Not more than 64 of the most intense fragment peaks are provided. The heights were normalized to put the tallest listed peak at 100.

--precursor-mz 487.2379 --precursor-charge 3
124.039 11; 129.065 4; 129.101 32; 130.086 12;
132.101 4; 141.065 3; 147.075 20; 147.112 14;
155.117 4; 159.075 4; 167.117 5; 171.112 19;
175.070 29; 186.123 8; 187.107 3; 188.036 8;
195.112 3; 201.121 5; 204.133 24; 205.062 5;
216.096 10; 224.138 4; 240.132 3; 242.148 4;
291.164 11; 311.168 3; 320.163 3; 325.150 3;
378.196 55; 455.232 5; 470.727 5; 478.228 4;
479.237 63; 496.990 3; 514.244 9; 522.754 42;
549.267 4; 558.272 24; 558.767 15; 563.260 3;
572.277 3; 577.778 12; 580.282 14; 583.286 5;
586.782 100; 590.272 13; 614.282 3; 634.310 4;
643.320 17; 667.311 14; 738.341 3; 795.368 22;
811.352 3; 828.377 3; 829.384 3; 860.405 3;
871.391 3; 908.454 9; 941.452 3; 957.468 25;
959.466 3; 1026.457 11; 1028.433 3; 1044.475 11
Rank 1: [+43.0058]-MLGASPNRPDSSGK 90%
Mods: carbamylation on the N-terminus
Precursor error: +2.3 ppm
Share of listed intensity explained: 77%
Taxon: Homo sapiens
Assigned peaks: 586.782 (y(12)++), 479.237 (y(9)++), 378.196 (y(4)), 522.754 (y(10)++), 129.101 (y(1)-H2O), 175.070 (int. SS), 957.468 (y(9)), 558.272 (y(11)++), 204.133 (y(2)), 147.075 (int. SS-CO), 171.112 (int. LG), 643.320 (y(13)++), 580.282 (int. PNRPD), 147.112 (y(1)), 667.311 (int. PNRPDS), 590.272 (y(6)), 130.086 (y(1)-NH3), 577.778 (y(12)-H2O++), 291.164 (y(3)), 216.096 (int. GAS), 514.244 (y(10)-NH3++), 186.123 (y(2)-H2O), 470.727 (y(9)-NH3++), 455.232 (int. SPNR), 129.065 (int. GA), 159.075 (int. AS), 549.267 (y(11)-H2O++), 242.148 (int. LGA), 187.107 (y(2)-NH3), 141.065 (int. AS-H2O)

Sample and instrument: Taxonomy: Homo sapiens. Fragmented by HCD.